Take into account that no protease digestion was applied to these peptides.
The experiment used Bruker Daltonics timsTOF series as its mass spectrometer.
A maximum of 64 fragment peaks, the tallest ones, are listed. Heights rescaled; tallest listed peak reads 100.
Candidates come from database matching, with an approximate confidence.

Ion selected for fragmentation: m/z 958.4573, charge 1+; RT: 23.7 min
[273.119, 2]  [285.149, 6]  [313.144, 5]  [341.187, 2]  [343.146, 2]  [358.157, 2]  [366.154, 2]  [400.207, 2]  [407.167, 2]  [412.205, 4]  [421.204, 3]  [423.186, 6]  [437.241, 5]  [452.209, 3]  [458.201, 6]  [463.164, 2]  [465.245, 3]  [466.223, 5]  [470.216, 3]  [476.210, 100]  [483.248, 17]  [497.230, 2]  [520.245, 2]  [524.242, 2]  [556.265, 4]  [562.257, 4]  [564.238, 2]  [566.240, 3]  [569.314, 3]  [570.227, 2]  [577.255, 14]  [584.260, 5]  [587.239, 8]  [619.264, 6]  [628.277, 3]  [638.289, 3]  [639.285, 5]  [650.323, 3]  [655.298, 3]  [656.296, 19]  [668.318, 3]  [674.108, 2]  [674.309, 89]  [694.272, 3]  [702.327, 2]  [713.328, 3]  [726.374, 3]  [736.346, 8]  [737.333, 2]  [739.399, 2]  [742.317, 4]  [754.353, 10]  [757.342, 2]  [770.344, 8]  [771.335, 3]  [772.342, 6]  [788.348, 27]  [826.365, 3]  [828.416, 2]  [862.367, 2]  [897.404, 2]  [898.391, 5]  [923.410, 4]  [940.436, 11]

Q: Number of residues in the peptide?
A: 9 residues in total.

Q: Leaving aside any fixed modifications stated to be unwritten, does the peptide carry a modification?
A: Negative.

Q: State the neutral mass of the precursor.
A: Taking the proton mass 1.00728 off the m/z and then multiplying by 1 gives 957.450 Da.

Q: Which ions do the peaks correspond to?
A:
mz,ion
476.210,y(4)
577.255,y(5) +T
674.309,y(6) +P
788.348,y(7) +N
285.149,b(3) +AVN
483.248,b(5) +PT
754.353,b(8) +PSS
458.201,y(4)-H2O
656.296,y(6)-H2O
770.344,y(7)-H2O
771.335,y(7)-NH3
465.245,b(5)-H2O
466.223,b(5)-NH3
650.323,b(7)-NH3
736.346,b(8)-H2O
737.333,b(8)-NH3
726.374,a(8)
940.436,precursor-H2O
313.144,int NPT
470.216,int PTPSS

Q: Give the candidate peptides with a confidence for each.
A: AVNPTPSSW
Est. probability: 0.99

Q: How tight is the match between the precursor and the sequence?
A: A theoretical m/z of 958.4629 puts the error at -5.8 ppm.

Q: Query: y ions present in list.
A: y4, y5, y6 and y7.

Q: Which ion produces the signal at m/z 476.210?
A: Assignment for m/z 476.210: y(4), i.e. the last 4 residues (PSSW), charge 1+.